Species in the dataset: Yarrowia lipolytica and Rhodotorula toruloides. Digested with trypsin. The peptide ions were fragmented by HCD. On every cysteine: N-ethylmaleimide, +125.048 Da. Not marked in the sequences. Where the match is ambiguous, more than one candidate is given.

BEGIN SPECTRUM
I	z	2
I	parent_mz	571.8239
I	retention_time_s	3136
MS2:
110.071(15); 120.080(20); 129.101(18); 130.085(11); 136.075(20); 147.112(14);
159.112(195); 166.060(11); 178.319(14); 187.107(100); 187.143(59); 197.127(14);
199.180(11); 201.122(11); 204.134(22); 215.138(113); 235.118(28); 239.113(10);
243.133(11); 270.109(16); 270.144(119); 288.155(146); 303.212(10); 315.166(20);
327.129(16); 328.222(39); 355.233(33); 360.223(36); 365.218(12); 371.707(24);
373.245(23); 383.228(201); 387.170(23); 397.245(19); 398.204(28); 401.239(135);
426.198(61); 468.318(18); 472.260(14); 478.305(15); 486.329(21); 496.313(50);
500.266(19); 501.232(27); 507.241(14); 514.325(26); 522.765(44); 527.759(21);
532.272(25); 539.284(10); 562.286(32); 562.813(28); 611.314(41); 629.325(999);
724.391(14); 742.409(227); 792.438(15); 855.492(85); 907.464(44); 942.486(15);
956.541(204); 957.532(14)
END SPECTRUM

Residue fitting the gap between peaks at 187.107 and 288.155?
Difference 101.048, in line with threonine (T) (residue mass 101.048).

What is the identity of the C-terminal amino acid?
It is lysine (K).

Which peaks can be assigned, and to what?
147.112 is y_1 +K; 204.134 is y_2 +G; 360.223 is y_4 +GV; 532.272 is y_6 +GD; 629.325 is y_7 +P; 315.166 is y_7(2+); 742.409 is y_8 +I; 371.707 is y_8(2+); 855.492 is y_9 +L; 956.541 is y_10 +T; 187.107 is b_2 +SV; 288.155 is b_3 +T; 401.239 is b_4 +L; 514.325 is b_5 +I; 129.101 is y_1-H2O; 130.085 is y_1-NH3; 611.314 is y_7-H2O; 724.391 is y_8-H2O; 270.144 is b_3-H2O; 383.228 is b_4-H2O; 496.313 is b_5-H2O; 159.112 is a_2; 373.245 is a_4; 486.329 is a_5; 562.813 is prec-H2O(2+); 187.143 is internal TL-CO; 197.127 is internal TL-H2O; 201.122 is internal VT; 215.138 is internal TL; 270.109 is internal PGD; 327.129 is internal PGDG; 328.222 is internal TLI; 426.198 is internal PGDGV

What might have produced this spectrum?
1. SVTLIPGDGVGK, 99%

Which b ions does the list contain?
b2, b3, b4 and b5.

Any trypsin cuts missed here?
Zero.